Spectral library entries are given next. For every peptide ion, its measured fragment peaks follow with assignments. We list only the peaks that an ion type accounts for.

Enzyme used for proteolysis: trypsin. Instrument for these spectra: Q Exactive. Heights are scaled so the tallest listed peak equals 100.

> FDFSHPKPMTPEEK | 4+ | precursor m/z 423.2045
120.079 | 100 = imm F
129.103 | 21 = y1-H2O
130.087 | 8 = y1-NH3
147.113 | 12 = y1
235.108 | 26 = a2
258.145 | 12 = y2-H2O
263.102 | 6 = b2
276.155 | 10 = y2
328.149 | 1 = internal-TPE
330.148 | 1 = internal-PMT
356.145 | 6 = internal-PEE
372.167 | 3 = internal-FSH
387.188 | 7 = y3-H2O
405.198 | 2 = y3
416.197 | 1 = y7 2+
450.247 | 1 = internal-SHPK
454.250 | 1 = internal-PKPM
484.240 | 1 = y4-H2O
487.193 | 2 = internal-DFSH
502.251 | 34 = y4
555.297 | 1 = internal-PKPMT
588.300 | 1 = y10-H2O 2+
603.298 | 3 = y5
813.382 | 4 = y7-H2O
831.392 | 23 = y7
1056.538 | 6 = y9
Confidence: very strong

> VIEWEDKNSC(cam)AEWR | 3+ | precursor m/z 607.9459
175.119 | 17 = y1
185.165 | 73 = a2
213.160 | 26 = b2
215.139 | 5 = internal-IE-CO
243.134 | 3 = internal-IE
288.134 | 16 = internal-EW-CO
298.119 | 16 = internal-EW-H2O
316.129 | 6 = internal-EW
342.203 | 4 = b3
344.173 | 4 = y2-NH3
361.198 | 41 = y2
490.240 | 10 = y3
561.278 | 20 = y4
721.308 | 22 = y5
790.330 | 3 = y6-H2O
796.831 | 2 = y12-NH3 2+
808.342 | 66 = y6
904.375 | 3 = y7-H2O
905.359 | 12 = y7-NH3
922.384 | 100 = y7
1033.451 | 5 = y8-NH3
1050.481 | 44 = y8
1148.481 | 11 = y9-NH3
1165.509 | 53 = y9
1276.540 | 17 = y10-H2O
1294.549 | 45 = y10
1463.600 | 9 = y11-NH3
1480.628 | 27 = y11
1591.651 | 21 = y12-H2O
1609.666 | 23 = y12
1722.757 | 6 = y13
Confidence: very strong

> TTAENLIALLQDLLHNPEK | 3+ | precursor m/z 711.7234
147.113 | 11 = y1
157.133 | 7 = internal-IA-CO
173.092 | 8 = internal-TA
175.108 | 44 = a2
185.092 | 53 = b2-H2O
185.128 | 14 = internal-IA
200.139 | 18 = internal-NL-CO
201.087 | 12 = internal-AE
203.103 | 32 = b2
226.081 | 8 = internal-EN-H2O
227.174 | 8 = internal-LI
228.134 | 13 = internal-NL
242.150 | 5 = internal-LQ
244.093 | 11 = internal-EN
256.129 | 24 = b3-H2O
298.212 | 7 = internal-LIA
315.130 | 32 = internal-AEN
341.217 | 9 = internal-NLI
357.176 | 12 = internal-ENL
373.208 | 38 = y3
412.256 | 9 = internal-NLIA
428.214 | 24 = internal-AENL
487.251 | 35 = y4
624.308 | 39 = y5
660.369 | 10 = y11 2+
737.392 | 9 = y6
752.426 | 11 = y13 2+
850.481 | 18 = y7
965.501 | 33 = y8
1076.544 | 12 = y9-NH3
1093.567 | 54 = y9
1206.641 | 73 = y10
1319.732 | 20 = y11
1390.760 | 100 = y12
Confidence: very strong

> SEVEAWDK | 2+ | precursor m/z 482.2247
72.082 | 40 = imm V
84.045 | 6 = imm E-H2O
84.081 | 74 = imm K-NH3
101.108 | 4 = imm K
102.055 | 14 = imm E
129.102 | 94 = y1-H2O
130.086 | 21 = y1-NH3
147.113 | 38 = y1
159.092 | 27 = imm W
173.092 | 2 = internal-EA-CO
189.087 | 100 = a2
199.072 | 2 = b2-H2O
201.087 | 4 = internal-EA
201.124 | 14 = internal-EV-CO
211.108 | 4 = internal-EV-H2O
217.082 | 82 = b2
229.118 | 24 = internal-EV
258.124 | 9 = internal-AW
262.140 | 39 = y2
298.141 | 2 = b3-H2O
300.156 | 22 = internal-VEA
302.114 | 8 = internal-WD
316.151 | 4 = b3
373.150 | 9 = internal-AWD
448.219 | 39 = y3
502.195 | 2 = internal-EAWD
519.256 | 58 = y4
630.287 | 21 = y5-H2O
648.299 | 53 = y5
747.367 | 52 = y6
858.396 | 2 = y7-H2O
876.404 | 2 = y7
Confidence: very strong

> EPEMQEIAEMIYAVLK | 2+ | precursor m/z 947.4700
136.076 | 13 = imm Y
147.113 | 15 = y1
199.108 | 11 = a2
209.092 | 15 = b2-H2O
227.103 | 12 = b2
260.197 | 15 = y2
334.177 | 6 = internal-YAV
338.135 | 100 = b3-H2O
359.266 | 10 = y3
371.192 | 5 = internal-QEI
389.150 | 11 = internal-EMQ
430.301 | 16 = y4
445.213 | 8 = internal-IAEM
469.175 | 6 = b4-H2O
486.204 | 10 = internal-PEMQ
576.337 | 15 = y5-NH3
593.368 | 23 = y5
597.236 | 13 = b5-H2O
726.274 | 30 = b6-H2O
966.533 | 17 = y8
1037.572 | 62 = y9
1150.655 | 33 = y10
1279.700 | 32 = y11
Confidence: very strong

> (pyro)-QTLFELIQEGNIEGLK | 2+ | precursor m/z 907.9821
129.102 | 7 = y1-H2O
130.086 | 5 = y1-NH3
147.113 | 20 = y1
215.139 | 7 = internal-TL
242.150 | 10 = internal-IQ
277.118 | 97 = internal-FE
308.161 | 8 = b3-H2O
317.219 | 41 = y3
326.172 | 17 = b3
390.203 | 33 = internal-LFE
428.251 | 12 = y4-H2O
445.245 | 29 = a4
446.262 | 38 = y4
473.240 | 100 = b4
559.347 | 9 = y5
602.282 | 74 = b5
715.372 | 13 = b6
730.411 | 59 = y7
859.456 | 58 = y8
970.486 | 96 = y9-NH3
987.514 | 50 = y9
1100.598 | 59 = y10
Confidence: very strong